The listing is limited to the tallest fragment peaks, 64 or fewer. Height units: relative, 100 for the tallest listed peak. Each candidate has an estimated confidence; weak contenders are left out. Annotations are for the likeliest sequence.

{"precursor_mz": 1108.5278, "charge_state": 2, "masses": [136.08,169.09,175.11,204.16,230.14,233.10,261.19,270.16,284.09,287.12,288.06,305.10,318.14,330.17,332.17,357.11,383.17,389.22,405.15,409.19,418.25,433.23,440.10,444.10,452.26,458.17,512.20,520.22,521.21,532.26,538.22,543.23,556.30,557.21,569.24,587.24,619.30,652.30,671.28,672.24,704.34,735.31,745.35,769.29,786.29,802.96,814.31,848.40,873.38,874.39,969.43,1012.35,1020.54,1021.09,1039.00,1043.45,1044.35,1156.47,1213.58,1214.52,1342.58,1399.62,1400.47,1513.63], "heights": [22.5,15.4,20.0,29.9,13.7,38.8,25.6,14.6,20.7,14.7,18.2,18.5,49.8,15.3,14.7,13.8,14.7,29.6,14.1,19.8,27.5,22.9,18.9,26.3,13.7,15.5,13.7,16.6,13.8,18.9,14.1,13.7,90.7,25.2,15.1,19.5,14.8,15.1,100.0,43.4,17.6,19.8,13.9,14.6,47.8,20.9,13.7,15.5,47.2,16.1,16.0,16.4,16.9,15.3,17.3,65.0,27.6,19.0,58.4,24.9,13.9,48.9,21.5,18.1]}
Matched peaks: 136.08 [Y immonium] | 175.11 [y1] | 233.10 [a2] | 261.19 [b2] | 318.14 [b3] | 389.22 [a4] | 409.19 [y3] | 532.26 [b5] | 538.22 [y4-H2O] | 556.30 [y4] | 557.21 [y4 isotope] | 671.28 [y5] | 672.24 [y5 isotope] | 704.34 [b7] | 769.29 [y6-NH3] | 786.29 [y6] | 814.31 [y15(2+)] | 873.38 [y7] | 874.39 [b9] | 969.43 [y8-NH3 or y19-H2O(2+)] | 1043.45 [y9] | 1044.35 [y9 isotope] | 1156.47 [y10] | 1213.58 [y11] | 1214.52 [y11 isotope] | 1342.58 [y12] | 1399.62 [y13] | 1400.47 [y13 isotope]
Potential peptides:
1) FLGVDGDLGEGLGLSN(deam)DFAYR (prob. 98%)
Modifications: deamidation on N16
Formula: C99H146N24O34
Calculated mass: 2215.0433 Da
Error: -1.0 ppm
Explained intensity: 61%
Bonds covered: 16 of 20
Protein match: Extracellular solute-binding protein, family 3 (Tery_1998, Q113S7)
Residues the ladder does not order: F1-L2, V4-D5, G13-L14, A19-Y20

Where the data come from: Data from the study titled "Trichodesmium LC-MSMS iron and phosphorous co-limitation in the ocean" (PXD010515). The biological source of the sample is Trichodesmium erythraeum IMS101. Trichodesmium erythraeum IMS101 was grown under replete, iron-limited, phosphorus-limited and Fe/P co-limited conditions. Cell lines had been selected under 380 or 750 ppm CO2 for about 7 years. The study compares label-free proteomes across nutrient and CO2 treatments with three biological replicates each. Sample details: strain: IMS101. Proteins were cut into peptides with trypsin. Run on Orbitrap Fusion. Expect fragment mass errors of up to 0.5 m/z.